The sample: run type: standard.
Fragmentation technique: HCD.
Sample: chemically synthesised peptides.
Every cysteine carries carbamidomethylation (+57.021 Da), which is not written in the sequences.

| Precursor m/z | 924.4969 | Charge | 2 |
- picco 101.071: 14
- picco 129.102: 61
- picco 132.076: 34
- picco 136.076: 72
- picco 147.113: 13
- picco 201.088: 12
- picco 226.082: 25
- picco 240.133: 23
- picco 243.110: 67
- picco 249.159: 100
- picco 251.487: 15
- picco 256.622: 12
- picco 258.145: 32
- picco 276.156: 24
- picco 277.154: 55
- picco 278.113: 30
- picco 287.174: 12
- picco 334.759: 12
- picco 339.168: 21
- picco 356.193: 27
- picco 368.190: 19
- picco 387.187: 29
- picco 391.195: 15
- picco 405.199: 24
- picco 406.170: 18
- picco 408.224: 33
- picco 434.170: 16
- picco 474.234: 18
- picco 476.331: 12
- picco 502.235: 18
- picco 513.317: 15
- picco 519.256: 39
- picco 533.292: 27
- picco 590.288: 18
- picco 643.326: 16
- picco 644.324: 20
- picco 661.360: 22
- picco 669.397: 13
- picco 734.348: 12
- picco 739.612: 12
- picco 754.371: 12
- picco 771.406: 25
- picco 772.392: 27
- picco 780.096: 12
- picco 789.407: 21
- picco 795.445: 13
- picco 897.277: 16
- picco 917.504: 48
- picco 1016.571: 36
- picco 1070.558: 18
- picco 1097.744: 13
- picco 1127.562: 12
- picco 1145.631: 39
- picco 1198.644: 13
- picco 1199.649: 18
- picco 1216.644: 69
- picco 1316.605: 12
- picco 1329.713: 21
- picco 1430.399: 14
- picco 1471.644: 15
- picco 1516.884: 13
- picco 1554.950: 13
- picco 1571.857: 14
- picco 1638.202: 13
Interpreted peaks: 147.113 y1 +K; 276.156 y2 +E; 405.199 y3 +E; 533.292 y4 +K; 661.360 y5 +Q; 789.407 y6 +Q; 917.504 y7 +K; 1016.571 y8 +V; 1145.631 y9 +E; 1216.644 y10 +A; 1329.713 y11 +L; 1571.857 y13 +NQ; 277.154 b2 +LY; 391.195 b3 +N; 519.256 b4 +Q; 129.102 y1-H2O; 258.145 y2-H2O; 387.187 y3-H2O; 644.324 y5-NH3; 771.406 y6-H2O; 772.392 y6-NH3; 1198.644 y10-H2O; 502.235 b4-NH3; 249.159 a2; 201.088 internal AE; 243.110 internal NQ; 278.113 internal YN; 356.193 internal NQL; 406.170 internal YNQ; 513.317 internal KQQK; 101.071 imm Q; 136.076 imm Y; 1199.649 y10-H2O isotope
Assignment: LYNQLAEVKQQKEEK
Match confidence: confident
Formula: C81H134N22O27; Calculated mass: 1846.9789 Da; Matched intensity: 68%; Bond coverage: 13 of 14; Order taken from the database: L1-Y2